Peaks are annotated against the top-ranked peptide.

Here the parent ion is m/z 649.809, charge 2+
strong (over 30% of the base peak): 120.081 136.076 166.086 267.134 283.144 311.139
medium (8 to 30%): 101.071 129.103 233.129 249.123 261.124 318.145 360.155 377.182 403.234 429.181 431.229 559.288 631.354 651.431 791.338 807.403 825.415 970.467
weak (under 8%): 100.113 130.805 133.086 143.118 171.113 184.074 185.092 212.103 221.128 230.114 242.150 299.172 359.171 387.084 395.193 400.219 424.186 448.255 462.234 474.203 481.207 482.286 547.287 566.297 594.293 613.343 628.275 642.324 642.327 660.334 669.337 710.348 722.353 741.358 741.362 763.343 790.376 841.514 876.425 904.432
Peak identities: 101.071 is Imm-Q | 120.081 is Imm-F | 136.076 is Imm-Y | 143.118 is int(GL-CO) | 166.086 is y1 | 171.113 is int(GL) | 212.103 is int(QT-H2O) | 230.114 is int(QT) | 233.129 is int(YP-CO) | 242.150 is int(LQ) | 249.123 is y2-H2O | 261.124 is int(YP) | 267.134 is y2 | 283.144 is a2 | 299.172 is int(GLQ) | 311.139 is b2 | 318.145 is int(PYG) | 377.182 is y3-H2O | 395.193 is y3 | 400.219 is int(GLQT) | 424.186 is int(YPY) | 431.229 is int(PYGL) | 462.234 is int(YGLQ) | 474.203 is b3 | 481.207 is int(YPYG) | 547.287 is y5-H2O | 559.288 is int(PYGLQ) | 660.334 is int(PYGLQT) | 710.348 is y6-H2O | 763.343 is a6 | 791.338 is b6 | 807.403 is y7-H2O | 825.415 is y7 | 876.425 is a7 | 904.432 is b7 | 970.467 is y8-H2O
Leading candidate: YFYPYGLQTF (high)
Molecular formula: C67H83N11O16; Backbone bonds with an ion: 6 of 9; Protein: SUN domain-containing protein 2 (SUN2, Q9UH99); Location: 232-241; Organism: Homo sapiens; Neutral mass: 1297.603 Da; Residues whose order the peaks leave open: Y1-F2, P4-G6

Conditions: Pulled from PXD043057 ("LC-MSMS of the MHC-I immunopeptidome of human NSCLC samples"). The biological material was derived from Homo sapiens. The analysis was done without digesting the sample with a protease. Instrument for these spectra: orbitrap.